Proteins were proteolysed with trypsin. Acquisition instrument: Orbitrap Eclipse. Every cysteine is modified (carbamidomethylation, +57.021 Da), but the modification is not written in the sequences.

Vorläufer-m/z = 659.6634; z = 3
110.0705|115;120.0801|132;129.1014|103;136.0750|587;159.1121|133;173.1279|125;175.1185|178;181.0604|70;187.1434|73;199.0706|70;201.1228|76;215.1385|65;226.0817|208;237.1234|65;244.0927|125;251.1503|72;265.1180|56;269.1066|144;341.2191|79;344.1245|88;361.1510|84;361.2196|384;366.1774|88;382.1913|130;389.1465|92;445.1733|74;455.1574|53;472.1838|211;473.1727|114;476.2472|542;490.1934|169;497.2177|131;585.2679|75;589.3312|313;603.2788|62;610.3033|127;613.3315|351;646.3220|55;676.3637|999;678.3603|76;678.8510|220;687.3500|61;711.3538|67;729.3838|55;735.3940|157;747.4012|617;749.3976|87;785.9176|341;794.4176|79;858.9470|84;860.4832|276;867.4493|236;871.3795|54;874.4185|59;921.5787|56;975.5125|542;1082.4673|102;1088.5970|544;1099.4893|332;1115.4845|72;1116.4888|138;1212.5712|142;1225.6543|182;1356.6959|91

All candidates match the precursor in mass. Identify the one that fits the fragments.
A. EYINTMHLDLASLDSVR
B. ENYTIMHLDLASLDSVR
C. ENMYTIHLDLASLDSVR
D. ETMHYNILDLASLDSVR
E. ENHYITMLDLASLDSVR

B: ENYTIMHLDLASLDSVR.

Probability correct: 99%
Assignments:
y6 676.3637
y7 747.4012
imm(Y) 136.0750
y10 1088.5970
y9 975.5125
y4 476.2472
y3 361.2196
y11 2+ 613.3315
y14 2+ 785.9176
b9-H2O 1099.4893
y5 589.3312
y8 860.4832
y15 2+ 867.4493
y12 2+ 678.8510
b2-H2O 226.0817
y11 1225.6543
y1 175.1185
b4-H2O 490.1934
y13 2+ 735.3940
int MH 269.1066
b10-H2O 1212.5712
int MHLD 497.2177
int IMH 382.1913
int SL-CO 173.1279
b2 244.0927
imm(H) 110.0705
b3-H2O 389.1465
y12 1356.6959
int HLD 366.1774
int SL 201.1228
int TI-CO 187.1434
int HL 251.1503
int YT-CO 237.1234
int TI 215.1385
b5-H2O 603.2788
int YT 265.1180
y7-H2O 729.3838
b7-H2O 871.3795